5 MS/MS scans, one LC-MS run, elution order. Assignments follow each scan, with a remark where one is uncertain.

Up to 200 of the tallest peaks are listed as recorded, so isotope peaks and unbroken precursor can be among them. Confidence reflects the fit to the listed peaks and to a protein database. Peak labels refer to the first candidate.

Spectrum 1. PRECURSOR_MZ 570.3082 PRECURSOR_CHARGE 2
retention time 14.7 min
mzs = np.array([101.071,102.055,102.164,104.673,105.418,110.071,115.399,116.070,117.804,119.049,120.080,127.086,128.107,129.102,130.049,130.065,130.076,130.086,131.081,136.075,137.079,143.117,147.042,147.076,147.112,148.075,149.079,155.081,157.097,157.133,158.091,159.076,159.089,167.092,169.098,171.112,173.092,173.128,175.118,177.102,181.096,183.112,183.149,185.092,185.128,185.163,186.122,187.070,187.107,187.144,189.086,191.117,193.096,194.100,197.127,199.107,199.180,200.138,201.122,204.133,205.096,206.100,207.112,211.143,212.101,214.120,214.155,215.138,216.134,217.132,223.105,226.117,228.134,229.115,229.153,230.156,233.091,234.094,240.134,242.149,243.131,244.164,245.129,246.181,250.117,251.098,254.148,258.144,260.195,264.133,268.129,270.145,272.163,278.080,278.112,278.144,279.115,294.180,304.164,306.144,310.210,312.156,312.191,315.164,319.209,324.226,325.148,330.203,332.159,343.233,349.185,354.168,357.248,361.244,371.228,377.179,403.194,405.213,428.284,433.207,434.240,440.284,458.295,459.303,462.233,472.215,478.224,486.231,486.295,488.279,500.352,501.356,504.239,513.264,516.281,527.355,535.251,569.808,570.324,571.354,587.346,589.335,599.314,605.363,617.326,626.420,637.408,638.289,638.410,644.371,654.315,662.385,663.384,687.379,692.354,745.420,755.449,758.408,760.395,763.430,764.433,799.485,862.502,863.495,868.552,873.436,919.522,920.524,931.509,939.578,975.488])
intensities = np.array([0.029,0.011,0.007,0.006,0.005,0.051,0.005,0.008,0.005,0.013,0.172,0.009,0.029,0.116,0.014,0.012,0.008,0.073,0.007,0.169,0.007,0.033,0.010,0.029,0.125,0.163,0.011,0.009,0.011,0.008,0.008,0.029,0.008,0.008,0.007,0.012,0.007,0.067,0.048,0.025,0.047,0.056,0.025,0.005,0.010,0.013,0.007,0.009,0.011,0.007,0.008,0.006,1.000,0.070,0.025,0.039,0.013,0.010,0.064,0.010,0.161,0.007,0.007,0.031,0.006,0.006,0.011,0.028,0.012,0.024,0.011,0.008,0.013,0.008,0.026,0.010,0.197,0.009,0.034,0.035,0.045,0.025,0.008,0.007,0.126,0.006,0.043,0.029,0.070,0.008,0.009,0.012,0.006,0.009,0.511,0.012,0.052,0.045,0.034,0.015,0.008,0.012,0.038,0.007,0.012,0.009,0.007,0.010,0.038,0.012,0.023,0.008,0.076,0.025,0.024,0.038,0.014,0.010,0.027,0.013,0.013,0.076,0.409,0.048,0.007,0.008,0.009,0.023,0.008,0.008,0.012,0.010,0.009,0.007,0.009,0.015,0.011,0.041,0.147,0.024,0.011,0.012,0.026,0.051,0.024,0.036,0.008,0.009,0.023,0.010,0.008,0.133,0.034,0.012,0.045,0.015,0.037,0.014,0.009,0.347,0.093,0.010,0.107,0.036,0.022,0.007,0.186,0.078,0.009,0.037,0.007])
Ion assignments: [(147.112, "y1 +K"), (260.195, "y2 +L"), (361.244, "y3 +T"), (458.295, "y4 +P"), (605.363, "y5 +F"), (662.385, "y6 +G"), (763.430, "y7 +T"), (862.502, "y8 +V"), (919.522, "y9 +G"), (278.112, "b2 +[Carbamidomethyl]-YG"), (377.179, "b3 +V"), (478.224, "b4 +T"), (535.251, "b5 +G"), (129.102, "y1-H2O"), (130.086, "y1-NH3"), (343.233, "y3-H2O"), (440.284, "y4-H2O"), (587.346, "y5-H2O"), (294.180, "y5-H2O++"), (644.371, "y6-H2O"), (745.420, "y7-H2O"), (975.488, "b9-H2O"), (193.096, "a1"), (250.117, "a2"), (349.185, "a3"), (131.081, "int. TG-CO"), (157.097, "int. GV"), (159.076, "int. TG"), (171.112, "int. PT-CO"), (173.128, "int. VT-CO"), (177.102, "int. GF-CO"), (181.096, "int. PT-H2O"), (183.112, "int. VT-H2O"), (187.144, "int. TL-CO"), (197.127, "int. TL-H2O"), (199.107, "int. PT"), (201.122, "int. VT"), (205.096, "int. GF"), (215.138, "int. TL"), (217.132, "int. FP-CO"), (240.134, "int. GVT-H2O"), (245.129, "int. FP"), (258.144, "int. GVT"), (306.144, "int. TGF"), (312.191, "int. PTL"), (315.164, "int. GVTG"), (403.194, "int. TGFP"), (405.213, "int. VTGF"), (120.080, "F immonium"), (136.075, "Y immonium"), (137.079, "Y immonium M+1"), (194.100, "a1 M+1"), (206.100, "int. GF M+1"), (279.115, "b2 M+1"), (663.384, "y6 M+1"), (764.433, "y7 M+1"), (920.524, "y9 M+1")]
First choice: [Carbamidomethyl]-YGVTGFPTLK
P(correct): 0.85
Formula: C54H82N12O15
Measured neutral mass: 1138.602 Da

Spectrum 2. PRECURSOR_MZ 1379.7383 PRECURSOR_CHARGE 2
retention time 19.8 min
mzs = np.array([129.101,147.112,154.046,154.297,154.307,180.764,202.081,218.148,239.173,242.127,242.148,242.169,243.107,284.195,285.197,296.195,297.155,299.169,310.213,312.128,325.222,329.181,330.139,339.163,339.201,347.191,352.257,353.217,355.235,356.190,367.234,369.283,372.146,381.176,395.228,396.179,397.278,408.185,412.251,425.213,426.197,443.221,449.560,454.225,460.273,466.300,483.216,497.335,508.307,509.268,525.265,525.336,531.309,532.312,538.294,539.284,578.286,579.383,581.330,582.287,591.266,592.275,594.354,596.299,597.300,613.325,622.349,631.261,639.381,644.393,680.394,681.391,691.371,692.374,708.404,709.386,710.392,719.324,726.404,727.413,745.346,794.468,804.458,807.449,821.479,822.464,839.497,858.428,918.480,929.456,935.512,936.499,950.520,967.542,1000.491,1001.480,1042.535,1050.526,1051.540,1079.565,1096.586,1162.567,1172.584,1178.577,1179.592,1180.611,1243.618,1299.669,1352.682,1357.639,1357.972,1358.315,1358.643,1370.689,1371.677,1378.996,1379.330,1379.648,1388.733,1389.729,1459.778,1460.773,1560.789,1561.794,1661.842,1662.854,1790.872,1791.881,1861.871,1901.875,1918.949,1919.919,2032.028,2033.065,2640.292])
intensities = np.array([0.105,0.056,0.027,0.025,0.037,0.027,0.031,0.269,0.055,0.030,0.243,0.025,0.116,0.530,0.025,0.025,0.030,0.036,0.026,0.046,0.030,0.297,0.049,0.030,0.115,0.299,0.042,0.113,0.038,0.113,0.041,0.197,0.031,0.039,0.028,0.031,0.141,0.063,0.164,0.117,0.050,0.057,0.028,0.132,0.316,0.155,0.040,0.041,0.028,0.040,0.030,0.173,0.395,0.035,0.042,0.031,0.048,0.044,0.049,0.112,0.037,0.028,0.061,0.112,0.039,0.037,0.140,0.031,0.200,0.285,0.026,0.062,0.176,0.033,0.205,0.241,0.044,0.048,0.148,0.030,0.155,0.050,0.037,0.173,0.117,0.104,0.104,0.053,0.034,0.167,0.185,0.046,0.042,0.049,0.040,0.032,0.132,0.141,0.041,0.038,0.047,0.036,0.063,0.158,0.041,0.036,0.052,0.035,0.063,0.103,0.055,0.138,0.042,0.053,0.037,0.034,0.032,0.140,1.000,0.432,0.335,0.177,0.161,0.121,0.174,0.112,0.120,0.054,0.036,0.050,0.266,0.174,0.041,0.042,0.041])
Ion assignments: [(147.112, "y1 +K"), (218.148, "y2 +A"), (347.191, "y3 +E"), (460.273, "y4 +I"), (531.309, "y5 +A"), (644.393, "y6 +L"), (807.449, "y7 +Y"), (935.512, "y8 +Q"), (1050.526, "y9 +D"), (1178.577, "y10 +Q"), (1388.733, "y12 +PI"), (1459.778, "y13 +A"), (1560.789, "y14 +T"), (1661.842, "y15 +T"), (1790.872, "y16 +E"), (1918.949, "y18 +GA"), (2032.028, "y19 +I"), (284.195, "b3 +LGI"), (397.278, "b4 +I"), (525.336, "b5 +Q"), (639.381, "b6 +N"), (726.404, "b7 +S"), (839.497, "b8 +I"), (967.542, "b10 +GA"), (1096.586, "b11 +E"), (129.101, "y1-H2O"), (329.181, "y3-H2O"), (918.480, "y8-NH3"), (1172.584, "y22-NH3++"), (508.307, "b5-NH3"), (622.349, "b6-NH3"), (708.404, "b7-H2O"), (709.386, "b7-NH3"), (821.479, "b8-H2O"), (822.464, "b8-NH3"), (950.520, "b10-NH3"), (1079.565, "b11-NH3"), (1180.611, "b12-NH3"), (1352.682, "b14-NH3"), (369.283, "a4"), (1370.689, "precursor-NH3++"), (202.081, "int. NS"), (242.148, "int. IQ"), (243.107, "int. QN"), (312.128, "int. QNS-H2O"), (330.139, "int. QNS"), (339.201, "int. PIQ"), (356.190, "int. IQN"), (372.146, "int. QDQ"), (412.251, "int. GIIQ"), (443.221, "int. IQNS"), (454.225, "int. PIQD"), (582.287, "int. PIQDQ"), (745.346, "int. PIQDQY"), (285.197, "b3 M+1"), (532.312, "y5 M+1"), (710.392, "b7-NH3 M+1"), (727.413, "b7 M+1"), (1389.729, "y12 M+1"), (1460.773, "y13 M+1"), (1561.794, "y14 M+1"), (1662.854, "y15 M+1"), (1791.881, "y16 M+1")]
First choice: LGIIQNSIGAETTAPIQDQYLAIEAK via the M+1 peak
P(correct): 0.99
Formula: C122H201N31O41
Measured neutral mass: 2757.462 Da (M+1 peak)

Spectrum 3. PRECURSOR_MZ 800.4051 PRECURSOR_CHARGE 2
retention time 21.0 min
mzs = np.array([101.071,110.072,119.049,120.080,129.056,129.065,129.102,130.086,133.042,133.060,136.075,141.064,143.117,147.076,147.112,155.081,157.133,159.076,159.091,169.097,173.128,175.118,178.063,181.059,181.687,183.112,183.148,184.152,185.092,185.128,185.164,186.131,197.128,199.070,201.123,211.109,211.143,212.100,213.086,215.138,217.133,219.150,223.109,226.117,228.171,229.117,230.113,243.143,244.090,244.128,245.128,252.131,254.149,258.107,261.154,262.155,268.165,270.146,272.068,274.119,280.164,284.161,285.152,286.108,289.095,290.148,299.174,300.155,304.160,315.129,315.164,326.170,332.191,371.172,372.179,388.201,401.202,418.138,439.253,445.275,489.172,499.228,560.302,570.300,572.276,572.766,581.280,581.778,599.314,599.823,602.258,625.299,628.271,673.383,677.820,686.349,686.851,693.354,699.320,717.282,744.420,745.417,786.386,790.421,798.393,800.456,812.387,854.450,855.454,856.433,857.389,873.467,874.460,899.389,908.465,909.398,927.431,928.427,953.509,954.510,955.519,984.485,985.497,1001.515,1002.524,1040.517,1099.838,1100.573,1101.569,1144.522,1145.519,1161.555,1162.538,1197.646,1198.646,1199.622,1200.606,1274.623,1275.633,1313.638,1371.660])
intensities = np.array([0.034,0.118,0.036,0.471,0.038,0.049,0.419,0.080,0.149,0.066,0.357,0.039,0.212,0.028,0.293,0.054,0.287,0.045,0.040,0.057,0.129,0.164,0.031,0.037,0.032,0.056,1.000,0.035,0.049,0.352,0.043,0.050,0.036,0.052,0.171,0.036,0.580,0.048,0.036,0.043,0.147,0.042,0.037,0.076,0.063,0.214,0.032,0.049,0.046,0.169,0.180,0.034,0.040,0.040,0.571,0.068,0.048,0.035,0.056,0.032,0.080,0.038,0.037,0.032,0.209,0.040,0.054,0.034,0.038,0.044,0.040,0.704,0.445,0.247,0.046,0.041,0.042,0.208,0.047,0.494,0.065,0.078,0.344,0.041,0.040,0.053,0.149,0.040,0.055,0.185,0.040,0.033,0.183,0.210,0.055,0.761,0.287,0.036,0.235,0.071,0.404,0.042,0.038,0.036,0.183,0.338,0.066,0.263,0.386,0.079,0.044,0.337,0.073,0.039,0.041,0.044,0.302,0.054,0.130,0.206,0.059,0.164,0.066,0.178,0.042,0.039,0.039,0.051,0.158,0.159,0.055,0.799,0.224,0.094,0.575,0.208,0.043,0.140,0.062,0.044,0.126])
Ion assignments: [(147.112, "y1 +K"), (261.154, "y2 +N"), (332.191, "y3 +A"), (445.275, "y4 +L"), (560.302, "y5 +D"), (673.383, "y6 +L"), (744.420, "y7 +A"), (873.467, "y8 +E"), (1001.515, "y9 +Q"), (1161.555, "y10 +C[Carbamidomethyl]"), (581.280, "y10++"), (1274.623, "y11 +I"), (686.349, "y12++ +P"), (229.117, "b2 +[Formyl]-SL"), (326.170, "b3 +P"), (439.253, "b4 +I"), (927.431, "b8"), (129.102, "y1-H2O"), (130.086, "y1-NH3"), (243.143, "y2-H2O"), (244.128, "y2-NH3"), (315.164, "y3-NH3"), (855.454, "y8-H2O"), (856.433, "y8-NH3"), (984.485, "y9-NH3"), (1144.522, "y10-NH3"), (572.276, "y10-H2O++"), (572.766, "y10-NH3++"), (211.109, "b2-H2O"), (909.398, "b8-H2O"), (201.123, "a2"), (157.133, "int. AL-CO"), (183.148, "int. LP-CO"), (185.128, "int. AL"), (211.143, "int. LP"), (230.113, "int. QE-CO"), (258.107, "int. QE"), (274.119, "int. IC[Carbamidomethyl]"), (289.095, "int. C[Carbamidomethyl]Q"), (300.155, "int. ALD"), (371.172, "int. PIC[Carbamidomethyl]"), (418.138, "int. C[Carbamidomethyl]QE"), (489.172, "int. C[Carbamidomethyl]QEA"), (499.228, "int. PIC[Carbamidomethyl]Q"), (628.271, "int. PIC[Carbamidomethyl]QE"), (101.071, "Q immonium"), (133.042, "C(cam) immonium"), (184.152, "int. LP-CO M+1"), (186.131, "int. AL M+1"), (262.155, "y2 M+1"), (372.179, "int. PIC[Carbamidomethyl] M+1"), (581.778, "y10++ M+1"), (686.851, "y12++ M+1"), (745.417, "y7 M+1"), (928.427, "b8 M+1"), (985.497, "y9-NH3 M+1"), (1002.524, "y9 M+1"), (1145.519, "y10-NH3 M+1"), (1275.633, "y11 M+1")]
First choice: [Formyl]-SLPIC[Carbamidomethyl]QEALDLANK
P(correct): 0.75
Next best: S[Formyl]LPIC[Carbamidomethyl]QEALDLANK - 0.10
The doubt is over which residue is modified.
Measured neutral mass: 1598.796 Da

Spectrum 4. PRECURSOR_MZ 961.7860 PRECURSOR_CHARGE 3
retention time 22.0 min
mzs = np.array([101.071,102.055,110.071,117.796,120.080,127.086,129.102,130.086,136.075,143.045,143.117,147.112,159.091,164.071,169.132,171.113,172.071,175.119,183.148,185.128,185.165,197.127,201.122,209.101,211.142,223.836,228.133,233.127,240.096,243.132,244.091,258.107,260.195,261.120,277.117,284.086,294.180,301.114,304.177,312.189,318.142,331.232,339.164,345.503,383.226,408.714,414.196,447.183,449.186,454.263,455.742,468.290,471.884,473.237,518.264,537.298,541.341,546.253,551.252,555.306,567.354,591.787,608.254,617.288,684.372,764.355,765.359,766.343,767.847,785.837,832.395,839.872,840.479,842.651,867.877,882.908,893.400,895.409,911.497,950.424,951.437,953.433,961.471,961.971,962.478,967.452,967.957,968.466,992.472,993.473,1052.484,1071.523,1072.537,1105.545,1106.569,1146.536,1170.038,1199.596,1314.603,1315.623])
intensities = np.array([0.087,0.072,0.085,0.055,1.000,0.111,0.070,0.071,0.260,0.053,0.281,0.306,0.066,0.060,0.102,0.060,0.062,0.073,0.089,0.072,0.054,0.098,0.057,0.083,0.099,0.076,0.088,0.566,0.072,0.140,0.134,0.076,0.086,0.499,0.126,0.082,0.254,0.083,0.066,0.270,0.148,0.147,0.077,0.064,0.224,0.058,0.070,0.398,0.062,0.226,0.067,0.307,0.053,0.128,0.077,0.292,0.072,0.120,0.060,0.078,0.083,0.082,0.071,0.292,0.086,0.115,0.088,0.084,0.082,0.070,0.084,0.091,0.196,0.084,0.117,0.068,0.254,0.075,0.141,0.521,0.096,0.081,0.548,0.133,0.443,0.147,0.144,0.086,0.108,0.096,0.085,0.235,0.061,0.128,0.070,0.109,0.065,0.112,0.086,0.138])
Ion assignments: [(147.112, "y1 +K"), (260.195, "y2 +L"), (331.232, "y3 +A"), (468.290, "y4 +H"), (567.354, "y5 +V"), (840.479, "y7 +SW"), (911.497, "y8 +A"), (1071.523, "y9 +C[Carbamidomethyl]"), (1199.596, "y10 +Q"), (1314.603, "y11 +D"), (967.452, "y16++"), (261.120, "b2 +PY"), (318.142, "b3 +G"), (447.183, "b4 +E"), (546.253, "b5 +V"), (617.288, "b6 +A"), (764.355, "b7 +F"), (950.424, "b9 +GE"), (1146.536, "b11 +PV"), (129.102, "y1-H2O"), (130.086, "y1-NH3"), (591.787, "y10-NH3++"), (233.127, "a2"), (143.117, "int. VA-CO"), (169.132, "int. PV-CO"), (171.113, "int. VA"), (185.128, "int. AL"), (197.127, "int. PV"), (209.101, "int. HA"), (244.091, "int. DQ"), (277.117, "int. FE"), (473.237, "int. EPVF"), (101.071, "Q immonium"), (102.055, "E immonium"), (110.071, "H immonium"), (120.080, "F immonium"), (136.075, "Y immonium"), (159.091, "W immonium"), (765.359, "b7 M+1"), (967.957, "y16++ M+1"), (968.466, "y16++ M+2")]
First choice: PYGEVAFGEPVFEFDQC[Carbamidomethyl]ASWVHALK
P(correct): 0.99
Formula: C135H187N31O38S
Measured neutral mass: 2882.336 Da

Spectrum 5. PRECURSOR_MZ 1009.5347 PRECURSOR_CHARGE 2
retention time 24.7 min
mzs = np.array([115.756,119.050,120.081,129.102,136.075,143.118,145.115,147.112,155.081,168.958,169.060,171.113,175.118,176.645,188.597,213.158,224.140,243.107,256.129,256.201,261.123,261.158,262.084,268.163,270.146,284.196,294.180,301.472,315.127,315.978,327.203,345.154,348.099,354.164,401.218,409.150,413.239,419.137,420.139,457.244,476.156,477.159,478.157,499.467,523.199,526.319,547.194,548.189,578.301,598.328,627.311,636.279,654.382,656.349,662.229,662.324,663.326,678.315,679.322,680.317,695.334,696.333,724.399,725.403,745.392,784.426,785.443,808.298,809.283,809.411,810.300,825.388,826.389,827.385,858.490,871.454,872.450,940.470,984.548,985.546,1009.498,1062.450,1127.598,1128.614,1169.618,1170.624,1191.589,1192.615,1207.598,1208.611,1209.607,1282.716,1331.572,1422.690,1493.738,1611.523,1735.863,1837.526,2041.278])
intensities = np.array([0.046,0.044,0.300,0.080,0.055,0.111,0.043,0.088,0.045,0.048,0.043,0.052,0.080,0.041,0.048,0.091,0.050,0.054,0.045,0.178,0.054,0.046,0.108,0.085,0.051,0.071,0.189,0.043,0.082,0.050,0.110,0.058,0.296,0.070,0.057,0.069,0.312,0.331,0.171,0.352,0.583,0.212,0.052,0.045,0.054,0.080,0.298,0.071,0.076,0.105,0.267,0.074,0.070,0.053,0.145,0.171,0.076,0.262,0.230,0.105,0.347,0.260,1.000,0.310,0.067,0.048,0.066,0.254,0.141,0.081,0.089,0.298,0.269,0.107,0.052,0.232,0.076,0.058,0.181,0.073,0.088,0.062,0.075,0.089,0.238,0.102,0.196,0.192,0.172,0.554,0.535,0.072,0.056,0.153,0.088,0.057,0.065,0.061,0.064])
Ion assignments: [(147.112, "y1 +K"), (294.180, "y2 +F"), (457.244, "y3 +Y"), (724.399, "y6 +PGI"), (871.454, "y7 +F"), (984.548, "y8 +L"), (1169.618, "y10 +GQ"), (1282.716, "y11 +L"), (213.158, "b2 +IV"), (327.203, "b3 +N"), (129.102, "y1-H2O"), (268.163, "int. PGI"), (409.150, "int. NM[Oxidation]F"), (523.199, "int. NM[Oxidation]FN"), (120.081, "F immonium"), (136.075, "Y immonium"), (725.403, "y6 M+1"), (872.450, "y7 M+1"), (985.546, "y8 M+1"), (1170.624, "y10 M+1")]
First choice: IVNM[Oxidation]FNLGQLFPGIYFK via the M+1 peak
P(correct): 0.99
Formula: C98H145N21O23S
Measured neutral mass: 2017.055 Da (M+1 peak)

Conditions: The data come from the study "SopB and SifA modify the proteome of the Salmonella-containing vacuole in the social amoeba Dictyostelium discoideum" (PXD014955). The study covers Dictyostelium discoideum and Salmonella enterica subsp. enterica serovar Typhimurium str. 14028S. The sample: fraction: gel slice 6. Proteins were cut into peptides with trypsin. The instrument was Q Exactive, and the fragmentation method was HCD.